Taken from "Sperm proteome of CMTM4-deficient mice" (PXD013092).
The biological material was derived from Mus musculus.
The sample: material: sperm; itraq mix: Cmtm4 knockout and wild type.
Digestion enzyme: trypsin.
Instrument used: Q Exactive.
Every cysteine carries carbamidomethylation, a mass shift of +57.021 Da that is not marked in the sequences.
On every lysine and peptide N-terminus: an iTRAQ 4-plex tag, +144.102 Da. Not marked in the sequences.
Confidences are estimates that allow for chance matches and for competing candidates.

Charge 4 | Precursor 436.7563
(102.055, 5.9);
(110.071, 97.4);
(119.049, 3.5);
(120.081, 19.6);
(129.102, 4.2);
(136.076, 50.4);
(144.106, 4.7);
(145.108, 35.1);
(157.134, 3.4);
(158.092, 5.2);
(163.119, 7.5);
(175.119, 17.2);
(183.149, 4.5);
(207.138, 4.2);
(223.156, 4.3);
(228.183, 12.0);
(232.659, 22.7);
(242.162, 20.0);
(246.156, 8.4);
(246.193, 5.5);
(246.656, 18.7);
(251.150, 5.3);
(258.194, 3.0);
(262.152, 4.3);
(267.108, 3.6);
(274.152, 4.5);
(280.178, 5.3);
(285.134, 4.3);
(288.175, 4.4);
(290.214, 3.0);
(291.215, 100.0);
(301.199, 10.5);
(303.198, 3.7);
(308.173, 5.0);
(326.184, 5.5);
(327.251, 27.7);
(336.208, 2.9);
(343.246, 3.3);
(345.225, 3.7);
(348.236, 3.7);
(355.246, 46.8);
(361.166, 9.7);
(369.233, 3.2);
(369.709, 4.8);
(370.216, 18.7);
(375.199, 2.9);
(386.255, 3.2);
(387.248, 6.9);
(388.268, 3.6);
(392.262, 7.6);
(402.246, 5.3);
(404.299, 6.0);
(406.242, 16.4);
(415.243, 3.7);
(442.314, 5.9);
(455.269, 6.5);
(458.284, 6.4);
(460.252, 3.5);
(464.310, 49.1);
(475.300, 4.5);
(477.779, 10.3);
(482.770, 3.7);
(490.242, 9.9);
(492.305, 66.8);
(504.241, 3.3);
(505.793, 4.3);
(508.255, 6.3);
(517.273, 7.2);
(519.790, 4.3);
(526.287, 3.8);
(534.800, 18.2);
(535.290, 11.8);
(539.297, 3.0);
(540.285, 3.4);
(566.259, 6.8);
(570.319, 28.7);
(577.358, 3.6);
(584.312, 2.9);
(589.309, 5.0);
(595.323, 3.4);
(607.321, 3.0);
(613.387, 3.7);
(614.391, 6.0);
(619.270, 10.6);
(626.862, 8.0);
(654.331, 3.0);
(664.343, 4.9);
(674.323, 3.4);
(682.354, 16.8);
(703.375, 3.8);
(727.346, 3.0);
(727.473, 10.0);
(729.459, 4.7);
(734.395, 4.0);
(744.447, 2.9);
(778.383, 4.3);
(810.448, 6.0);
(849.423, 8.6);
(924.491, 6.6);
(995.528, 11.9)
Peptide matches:
1) PLHLANKFEDK (prob. 0.99)
Calculated mass: 1743.0045 Da; Share of listed intensity explained: 58%; Cleavages seen: 10 of 10; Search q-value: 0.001; Residues the ladder does not order: none
Fragment matches: 102.055 -> imm E; 110.071 -> imm H; 120.081 -> imm F; 145.108 -> cleaved tag; 223.156 -> internal LH-CO; 242.162 -> b1+; 246.656 -> b3++; 251.150 -> internal LH; 291.215 -> y1+; 303.198 -> b4++; 327.251 -> a2+; 355.246 -> b2+; 387.248 -> internal NK; 406.242 -> y2+; 458.284 -> internal ANK; 464.310 -> a3+; 477.779 -> y5++; 492.305 -> b3+; 517.273 -> y3-H2O+; 526.287 -> y6-NH3++; 534.800 -> y6++; 535.290 -> y3+; 570.319 -> y7++; 626.862 -> y8++; 664.343 -> y4-H2O+; 682.354 -> y4+